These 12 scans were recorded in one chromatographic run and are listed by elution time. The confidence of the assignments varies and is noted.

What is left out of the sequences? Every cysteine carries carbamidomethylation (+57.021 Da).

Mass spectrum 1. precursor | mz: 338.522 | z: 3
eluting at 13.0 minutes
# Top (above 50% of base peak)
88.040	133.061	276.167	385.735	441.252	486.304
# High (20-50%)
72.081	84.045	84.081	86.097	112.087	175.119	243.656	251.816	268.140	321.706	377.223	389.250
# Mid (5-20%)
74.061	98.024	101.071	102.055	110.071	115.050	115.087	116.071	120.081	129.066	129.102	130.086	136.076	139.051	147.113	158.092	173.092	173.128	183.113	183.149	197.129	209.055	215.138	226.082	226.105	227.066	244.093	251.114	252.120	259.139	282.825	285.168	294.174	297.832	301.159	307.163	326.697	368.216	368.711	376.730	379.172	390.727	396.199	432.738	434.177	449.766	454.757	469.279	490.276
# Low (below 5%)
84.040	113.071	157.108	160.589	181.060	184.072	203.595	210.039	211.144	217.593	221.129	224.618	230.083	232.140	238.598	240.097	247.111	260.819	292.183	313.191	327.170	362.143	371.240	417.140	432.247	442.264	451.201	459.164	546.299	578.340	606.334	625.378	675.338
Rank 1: DQQRPLTR (very strong, 99%)
Assignments: 88.040 [a(1)] | 486.304 [y(4)] | 385.735 [y(6)^2] | 441.252 [y(7)-17^2] | 276.167 [y(2)] | 175.119 [y(1)] | 377.223 [y(6)-17^2] | 84.045 [imm. Q-17] | 86.097 [imm. L/I] | 321.706 [y(5)^2] | 389.250 [y(3)] | 243.656 [y(4)^2] | 112.087 [imm. R-17] | 376.730 [y(6)-18^2] | 74.061 [imm. T] | 449.766 [y(7)^2] | 227.066 [b(2)-17] | 158.092 [y(1)-17] | 259.139 [y(2)-17] | 183.149 [PL-28 internal] | 101.071 [imm. Q] | 469.279 [y(4)-17] | 285.168 [QR internal] | 244.093 [b(2)] | 226.082 [b(2)-18] | 197.129 [LT-18 internal] | 215.138 [LT internal] | 211.144 [PL internal] | 157.108 [y(1)-18] | 313.191 [y(5)-17^2] | 371.240 [y(3)-18] | 625.378 [y(5)-17]

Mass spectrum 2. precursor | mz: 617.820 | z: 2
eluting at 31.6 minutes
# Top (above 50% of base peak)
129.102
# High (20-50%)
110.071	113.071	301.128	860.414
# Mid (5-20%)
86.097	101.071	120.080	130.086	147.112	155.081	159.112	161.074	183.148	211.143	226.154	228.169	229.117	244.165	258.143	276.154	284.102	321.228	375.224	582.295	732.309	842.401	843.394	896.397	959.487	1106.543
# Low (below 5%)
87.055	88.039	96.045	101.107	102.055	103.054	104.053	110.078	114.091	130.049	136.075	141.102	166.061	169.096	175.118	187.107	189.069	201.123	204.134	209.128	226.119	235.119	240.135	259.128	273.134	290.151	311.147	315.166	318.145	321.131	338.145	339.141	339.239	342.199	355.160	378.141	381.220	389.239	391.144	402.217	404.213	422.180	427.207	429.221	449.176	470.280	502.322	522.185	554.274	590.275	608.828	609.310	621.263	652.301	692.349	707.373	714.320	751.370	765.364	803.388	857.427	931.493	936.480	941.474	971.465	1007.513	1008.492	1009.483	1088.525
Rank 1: KPLMSTSDVKE (very strong, 99%)
Assignments: 860.414 [b(8)] | 276.154 [y(2)] | 86.097 [imm. L/I] | 959.487 [b(9)] | 226.154 [b(2)] | 1106.543 [y(10)] | 258.143 [y(2)-18] | 375.224 [y(3)] | 321.228 [b(3)-18] | 842.401 [b(8)-18] | 843.394 [b(8)-17] | 896.397 [y(8)] | 101.107 [a(1)] | 102.055 [imm. E] | 931.493 [a(9)] | 339.239 [b(3)] | 470.280 [b(4)] | 1009.483 [y(9)] | 609.310 [prec-17^2] | 941.474 [b(9)-18] | 209.128 [b(2)-17] | 104.053 [imm. M] | 259.128 [y(2)-17] | 1088.525 [y(10)-18] | 130.049 [y(1)-18] | 765.364 [y(7)] | 88.039 [imm. D] | 391.144 [STSD internal] | 608.828 [prec-18^2]

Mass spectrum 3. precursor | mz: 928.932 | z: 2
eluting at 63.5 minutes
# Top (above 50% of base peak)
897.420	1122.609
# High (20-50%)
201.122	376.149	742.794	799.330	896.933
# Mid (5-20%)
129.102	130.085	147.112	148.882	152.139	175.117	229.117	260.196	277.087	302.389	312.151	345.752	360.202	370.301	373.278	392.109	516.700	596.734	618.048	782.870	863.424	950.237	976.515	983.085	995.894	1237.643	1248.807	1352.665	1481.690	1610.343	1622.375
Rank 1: DLM[Oxidation]EDDPEKHEELLK (very strong, 99%)
Assignments: 1122.609 [y(9)] | 742.794 [b(12)^2] | 896.933 [prec-64^2] | 201.122 [a(2)] | 799.330 [b(13)^2] | 376.149 [b(3)] | 1237.643 [y(10)] | 129.102 [y(1)-18] | 229.117 [b(2)] | 1352.665 [y(11)] | 1481.690 [y(12)] | 147.112 [y(1)] | 260.196 [y(2)] | 392.109 [M[Oxidation]ED internal] | 373.278 [y(3)] | 312.151 [b(3)-64] | 130.085 [y(1)-17]

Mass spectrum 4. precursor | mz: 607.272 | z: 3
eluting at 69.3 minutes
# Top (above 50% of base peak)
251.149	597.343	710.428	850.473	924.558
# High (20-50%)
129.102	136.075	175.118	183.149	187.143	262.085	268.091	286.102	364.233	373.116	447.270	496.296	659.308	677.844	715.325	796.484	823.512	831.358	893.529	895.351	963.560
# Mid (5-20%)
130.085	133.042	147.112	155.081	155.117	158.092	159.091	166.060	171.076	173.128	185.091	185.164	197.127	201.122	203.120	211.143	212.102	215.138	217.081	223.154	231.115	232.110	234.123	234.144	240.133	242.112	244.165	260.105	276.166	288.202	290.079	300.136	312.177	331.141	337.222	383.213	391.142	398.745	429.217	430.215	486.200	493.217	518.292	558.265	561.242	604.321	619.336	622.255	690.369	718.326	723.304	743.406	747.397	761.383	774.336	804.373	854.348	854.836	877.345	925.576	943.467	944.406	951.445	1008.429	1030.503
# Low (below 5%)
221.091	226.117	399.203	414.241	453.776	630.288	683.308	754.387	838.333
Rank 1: VMCVAPGPIGDTEGM[Oxidation]NR (strong, 90%)
Assignments: 175.118 [y(1)] | 831.358 [y(8)-64] | 895.351 [y(8)] | 659.308 [y(6)-64] | 715.325 [b(7)] | 391.142 [b(3)] | 723.304 [y(6)] | 203.120 [a(2)] | 429.217 [y(4)-64] | 1008.429 [y(9)] | 493.217 [y(4)] | 231.115 [b(2)] | 774.336 [y(7)-64] | 622.255 [y(5)] | 561.242 [b(5)] | 158.092 [y(1)-17] | 133.042 [imm. C(cam)] | 877.345 [y(8)-18] | 630.288 [y(12)^2] | 838.333 [y(7)]

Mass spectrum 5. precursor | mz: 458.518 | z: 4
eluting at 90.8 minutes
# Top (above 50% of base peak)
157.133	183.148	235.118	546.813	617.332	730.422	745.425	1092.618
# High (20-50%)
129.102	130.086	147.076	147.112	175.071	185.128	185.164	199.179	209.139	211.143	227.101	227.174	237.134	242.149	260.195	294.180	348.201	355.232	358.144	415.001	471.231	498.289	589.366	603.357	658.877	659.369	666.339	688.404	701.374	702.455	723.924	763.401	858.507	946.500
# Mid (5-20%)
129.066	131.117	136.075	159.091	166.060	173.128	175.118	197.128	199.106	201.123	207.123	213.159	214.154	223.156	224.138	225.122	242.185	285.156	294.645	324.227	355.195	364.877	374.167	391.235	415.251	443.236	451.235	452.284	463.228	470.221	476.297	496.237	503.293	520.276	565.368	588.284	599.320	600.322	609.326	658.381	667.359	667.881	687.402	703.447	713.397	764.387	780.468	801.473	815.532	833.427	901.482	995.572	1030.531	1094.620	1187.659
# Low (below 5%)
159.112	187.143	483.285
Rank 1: SSPLLQLPHIKPEMLK (very strong, 99%)
Assignments: 617.332 [y(5)] | 1092.618 [y(9)] | 546.813 [y(9)^2] | 745.425 [y(6)] | 147.076 [a(2)] | 723.924 [y(12)^2] | 129.102 [y(1)-18] | 147.112 [y(1)] | 498.289 [b(5)] | 858.507 [y(7)] | 358.144 [PEM internal] | 260.195 [y(2)] | 415.001 [y(14)^4] | 130.086 [y(1)-17] | 175.071 [b(2)] | 658.877 [y(11)-17^2] | 355.232 [LLQ internal] | 348.201 [LPH internal] | 603.357 [y(10)^2] | 995.572 [y(8)] | 415.251 [y(14)^4 13C] | 452.284 [PLLQ internal] | 391.235 [y(3)] | 565.368 [PLLQL internal] | 599.320 [y(5)-18] | 780.468 [y(13)^2] | 658.381 [y(11)-18^2] | 520.276 [y(4)] | 324.227 [PLL internal] | 476.297 [PHIK internal] | 609.326 [b(6)-17] | 242.185 [y(2)-18] | 364.877 [y(9)^3] | 355.195 [KPE internal]

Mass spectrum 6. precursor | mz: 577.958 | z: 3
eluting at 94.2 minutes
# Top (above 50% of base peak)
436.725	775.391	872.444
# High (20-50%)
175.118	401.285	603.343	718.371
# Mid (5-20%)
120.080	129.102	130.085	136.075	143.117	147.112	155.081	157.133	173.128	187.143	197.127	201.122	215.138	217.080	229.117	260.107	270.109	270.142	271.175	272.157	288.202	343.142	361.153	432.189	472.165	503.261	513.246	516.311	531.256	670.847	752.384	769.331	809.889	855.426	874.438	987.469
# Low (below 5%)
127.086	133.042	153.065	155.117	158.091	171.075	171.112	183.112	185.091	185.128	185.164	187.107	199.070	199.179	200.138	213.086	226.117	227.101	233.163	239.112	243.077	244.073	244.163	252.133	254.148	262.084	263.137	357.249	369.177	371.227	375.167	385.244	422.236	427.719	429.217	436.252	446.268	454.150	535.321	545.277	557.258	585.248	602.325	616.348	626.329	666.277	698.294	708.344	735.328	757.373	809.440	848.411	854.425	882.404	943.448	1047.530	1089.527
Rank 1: IDYHRPLEMMSALR (strong, 90%)
Assignments: 175.118 [y(1)] | 136.075 [imm. Y] | 752.384 [y(12)^2] | 288.202 [y(2)] | 809.889 [y(13)^2] | 670.847 [y(11)^2] | 201.122 [a(2)] | 271.175 [y(2)-17] | 229.117 [b(2)] | 1047.530 [y(9)] | 446.268 [y(4)] | 602.325 [y(10)^2] | 158.091 [y(1)-17] | 708.344 [y(6)]

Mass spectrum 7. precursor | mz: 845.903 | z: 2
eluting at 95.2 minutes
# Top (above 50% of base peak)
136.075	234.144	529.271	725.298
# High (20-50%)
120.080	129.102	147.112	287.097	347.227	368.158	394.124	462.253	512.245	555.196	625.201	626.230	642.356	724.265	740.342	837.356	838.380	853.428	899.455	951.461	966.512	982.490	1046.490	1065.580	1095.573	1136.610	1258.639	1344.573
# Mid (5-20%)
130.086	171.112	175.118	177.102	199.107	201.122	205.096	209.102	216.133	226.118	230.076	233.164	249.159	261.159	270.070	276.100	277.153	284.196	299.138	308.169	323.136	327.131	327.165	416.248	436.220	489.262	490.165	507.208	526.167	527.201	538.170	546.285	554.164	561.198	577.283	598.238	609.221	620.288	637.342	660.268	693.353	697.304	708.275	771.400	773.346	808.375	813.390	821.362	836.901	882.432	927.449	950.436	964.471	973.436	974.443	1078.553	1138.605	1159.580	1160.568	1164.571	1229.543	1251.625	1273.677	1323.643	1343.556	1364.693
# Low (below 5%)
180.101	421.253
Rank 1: DNGMHAVIIYDDLSK (strong, 90%)
Assignments: 136.075 [imm. Y] | 234.144 [y(2)] | 725.298 [b(7)] | 838.380 [b(8)] | 626.230 [b(6)] | 1136.610 [y(10)] | 966.512 [y(8)] | 740.342 [y(6)] | 853.428 [y(7)] | 951.461 [b(9)] | 1065.580 [y(9)] | 129.102 [y(1)-18] | 287.097 [b(3)] | 147.112 [y(1)] | 462.253 [y(4)] | 555.196 [b(5)] | 394.124 [YDD internal] | 347.227 [y(3)] | 1344.573 [b(12)] | 130.086 [y(1)-17] | 577.283 [y(5)] | 527.201 [a(5)] | 230.076 [b(2)] | 209.102 [HA internal] | 216.133 [y(2)-18] | 507.208 [IYDD internal] | 637.342 [y(11)^2] | 598.238 [a(6)] | 1273.677 [y(11)] | 249.159 [IY-28 internal] | 697.304 [a(7)] | 821.362 [b(8)-17] | 538.170 [b(5)-17] | 201.122 [LS internal] | 836.901 [prec-18^2] | 270.070 [b(3)-17] | 308.169 [HAV internal] | 171.112 [AV internal] | 284.196 [AVI internal] | 277.153 [IY internal] | 708.275 [b(7)-17] | 1229.543 [b(11)] | 421.253 [HAVI internal]

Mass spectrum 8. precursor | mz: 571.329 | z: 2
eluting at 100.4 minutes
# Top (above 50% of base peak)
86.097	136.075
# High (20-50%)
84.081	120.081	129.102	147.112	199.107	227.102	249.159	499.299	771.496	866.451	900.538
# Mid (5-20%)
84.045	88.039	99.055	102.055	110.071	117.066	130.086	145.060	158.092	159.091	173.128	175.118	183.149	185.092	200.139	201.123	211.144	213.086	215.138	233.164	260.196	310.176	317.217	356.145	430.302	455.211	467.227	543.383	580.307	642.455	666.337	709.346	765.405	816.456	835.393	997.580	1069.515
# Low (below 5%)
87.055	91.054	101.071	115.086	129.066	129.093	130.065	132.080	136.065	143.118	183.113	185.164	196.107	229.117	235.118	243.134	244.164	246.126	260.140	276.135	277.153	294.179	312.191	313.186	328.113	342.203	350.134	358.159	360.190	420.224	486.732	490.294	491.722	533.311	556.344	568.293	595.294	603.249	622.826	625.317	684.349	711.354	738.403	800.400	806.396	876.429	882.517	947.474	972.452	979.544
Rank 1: GSPEEVLLGLK (very strong, 99%)
Assignments: 86.097 [imm. L/I] | 499.299 [y(9)^2] | 84.081 [imm. K-17] | 129.102 [y(1)-18] | 900.538 [y(8)] | 771.496 [y(7)] | 147.112 [y(1)] | 130.086 [y(1)-17] | 317.217 [y(3)] | 543.383 [y(5)] | 430.302 [y(4)] | 356.145 [PEE internal] | 642.455 [y(6)] | 117.066 [a(2)] | 84.045 [imm. E-18] | 102.055 [imm. E] | 997.580 [y(9)] | 455.211 [PEEV internal] | 260.196 [y(2)] | 145.060 [b(2)] | 568.293 [PEEVL internal] | 490.294 [y(9)-18^2] | 358.159 [EEV internal] | 342.203 [EVL internal]

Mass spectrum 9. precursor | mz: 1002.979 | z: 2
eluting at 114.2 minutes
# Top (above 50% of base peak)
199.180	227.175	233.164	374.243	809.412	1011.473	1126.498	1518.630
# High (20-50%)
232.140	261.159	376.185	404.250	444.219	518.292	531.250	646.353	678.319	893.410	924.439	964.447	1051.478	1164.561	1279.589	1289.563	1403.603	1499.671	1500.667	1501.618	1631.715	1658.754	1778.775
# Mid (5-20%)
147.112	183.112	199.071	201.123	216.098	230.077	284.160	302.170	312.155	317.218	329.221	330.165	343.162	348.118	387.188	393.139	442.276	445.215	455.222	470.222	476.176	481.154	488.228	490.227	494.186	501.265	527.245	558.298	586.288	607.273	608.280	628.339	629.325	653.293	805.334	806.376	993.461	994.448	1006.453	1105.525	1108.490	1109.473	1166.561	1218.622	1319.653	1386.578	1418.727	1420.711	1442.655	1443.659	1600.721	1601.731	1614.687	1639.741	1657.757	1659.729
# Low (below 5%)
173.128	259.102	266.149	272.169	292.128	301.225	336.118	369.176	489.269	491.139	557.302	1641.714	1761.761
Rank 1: LIFIDNYDSDYQNSGLK (weak, 50%) or IIFIDNYDSDYQNSGLK (weak, 50%)
The sequence fits with Ile and with Leu.
Assignments, taking the likeliest candidate: 227.175 [b(2)] | 1518.630 [y(13)] | 1126.498 [y(10)] | 199.180 [a(2)] | 1011.473 [y(9)] | 809.412 [y(7)] | 374.243 [b(3)] | 233.164 [IF-28 internal] | 1403.603 [y(12)] | 518.292 [y(5)] | 1289.563 [y(11)] | 1631.715 [y(14)] | 924.439 [y(8)] | 646.353 [y(6)] | 404.250 [y(4)] | 376.185 [FID internal] | 1778.775 [y(15)] | 261.159 [IF internal] | 494.186 [SDYQ internal] | 629.325 [y(6)-17] | 317.218 [y(3)] | 1109.473 [y(10)-17] | 1386.578 [y(12)-17] | 393.139 [DNY internal] | 1108.490 [y(10)-18] | 994.448 [y(9)-17] | 490.227 [FIDN internal] | 230.077 [DN internal] | 343.162 [IDN internal] | 1614.687 [y(14)-17] | 501.265 [y(5)-17] | 147.112 [y(1)] | 628.339 [y(6)-18] | 993.461 [y(9)-18] | 481.154 [YDSD internal] | 1761.761 [y(15)-17] | 489.269 [IFID internal] | 292.128 [YQ internal] | 259.102 [NSG internal]

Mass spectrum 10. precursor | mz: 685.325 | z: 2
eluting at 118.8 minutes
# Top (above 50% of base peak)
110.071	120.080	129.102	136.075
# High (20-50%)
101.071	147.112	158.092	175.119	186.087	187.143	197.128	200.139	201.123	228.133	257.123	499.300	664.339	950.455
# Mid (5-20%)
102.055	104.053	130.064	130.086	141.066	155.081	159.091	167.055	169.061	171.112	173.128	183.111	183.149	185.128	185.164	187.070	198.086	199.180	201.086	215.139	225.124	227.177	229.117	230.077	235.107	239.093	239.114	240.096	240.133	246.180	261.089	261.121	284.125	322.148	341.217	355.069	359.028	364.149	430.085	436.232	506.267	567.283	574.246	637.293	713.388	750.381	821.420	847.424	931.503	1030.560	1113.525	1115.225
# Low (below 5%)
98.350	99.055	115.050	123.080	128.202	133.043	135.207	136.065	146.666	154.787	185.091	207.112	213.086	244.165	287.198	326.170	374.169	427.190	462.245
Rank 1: NAAYEALMEMVK (very strong, 99%)
Assignments: 136.075 [imm. Y] | 129.102 [y(1)-18] | 186.087 [b(2)] | 158.092 [a(2)] | 147.112 [y(1)] | 257.123 [b(3)] | 950.455 [y(8)] | 240.096 [b(3)-17] | 821.420 [y(7)] | 130.086 [y(1)-17] | 104.053 [imm. M] | 102.055 [imm. E] | 750.381 [y(6)] | 637.293 [y(5)] | 364.149 [AYE internal] | 239.114 [b(3)-18] | 246.180 [y(2)] | 1113.525 [y(9)] | 169.061 [b(2)-17] | 506.267 [y(4)] | 374.169 [LME internal]

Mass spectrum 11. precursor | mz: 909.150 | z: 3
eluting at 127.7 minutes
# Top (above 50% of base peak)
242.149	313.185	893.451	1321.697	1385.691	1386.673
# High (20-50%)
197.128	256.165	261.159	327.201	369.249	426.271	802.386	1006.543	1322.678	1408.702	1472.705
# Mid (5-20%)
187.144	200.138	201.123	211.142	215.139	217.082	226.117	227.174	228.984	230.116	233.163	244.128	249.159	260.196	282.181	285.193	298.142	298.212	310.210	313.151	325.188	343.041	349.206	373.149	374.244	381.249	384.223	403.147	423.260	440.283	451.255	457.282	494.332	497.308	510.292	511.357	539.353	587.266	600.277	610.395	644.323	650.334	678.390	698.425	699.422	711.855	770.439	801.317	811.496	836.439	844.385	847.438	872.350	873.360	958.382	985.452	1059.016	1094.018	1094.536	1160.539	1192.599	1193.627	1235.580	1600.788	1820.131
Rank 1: AVAALLAITDADKSPQM[Oxidation]NEFLSYIK (strong, 90%)
Assignments: 242.149 [b(3)] | 1385.691 [y(11)] | 313.185 [b(4)] | 256.165 [AAL internal] | 426.271 [b(5)] | 1472.705 [y(12)] | 1408.702 [y(12)-64] | 369.249 [AALL internal] | 539.353 [b(6)] | 510.292 [y(4)] | 610.395 [b(7)] | 1094.018 [y(19)^2] | 1600.788 [y(13)] | 403.147 [TDAD internal] | 285.193 [a(4)] | 298.212 [ALL internal] | 260.196 [y(2)] | 511.357 [a(6)] | 770.439 [y(6)] | 313.151 [SPQ internal] | 423.260 [y(3)]

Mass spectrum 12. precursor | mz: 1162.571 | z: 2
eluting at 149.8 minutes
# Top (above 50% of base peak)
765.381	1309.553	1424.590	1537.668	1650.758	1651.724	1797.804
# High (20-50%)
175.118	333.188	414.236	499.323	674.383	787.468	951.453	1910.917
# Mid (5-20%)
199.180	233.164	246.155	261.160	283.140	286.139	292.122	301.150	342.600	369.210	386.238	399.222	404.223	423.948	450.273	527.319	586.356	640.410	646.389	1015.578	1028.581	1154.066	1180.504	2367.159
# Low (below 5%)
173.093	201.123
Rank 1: KGDLLFLLDENDADWWFAR (very strong, 99%)
Assignments: 765.381 [y(5)] | 1650.758 [y(13)] | 1537.668 [y(12)] | 1797.804 [y(14)] | 1424.590 [y(11)] | 1309.553 [y(10)] | 951.453 [y(7)] | 787.468 [b(7)] | 499.323 [a(5)] | 674.383 [b(6)] | 1910.917 [y(15)] | 414.236 [b(4)] | 175.118 [y(1)] | 1015.578 [b(9)] | 301.150 [b(3)] | 646.389 [a(6)] | 1154.066 [prec-17^2] | 527.319 [b(5)] | 386.238 [a(4)] | 1180.504 [y(9)] | 286.139 [GDL internal] | 283.140 [b(3)-18] | 399.222 [GDLL internal] | 246.155 [y(2)] | 233.164 [LF-28 internal] | 261.160 [LF internal]

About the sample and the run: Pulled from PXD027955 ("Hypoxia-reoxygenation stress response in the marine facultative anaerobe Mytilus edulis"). The biological material was derived from Mytilus edulis. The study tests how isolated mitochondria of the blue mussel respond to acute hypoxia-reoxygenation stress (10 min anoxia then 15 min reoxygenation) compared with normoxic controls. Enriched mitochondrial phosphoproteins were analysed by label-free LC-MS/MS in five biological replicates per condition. Proteins were proteolysed with trypsin. The instrument used was Q Exactive.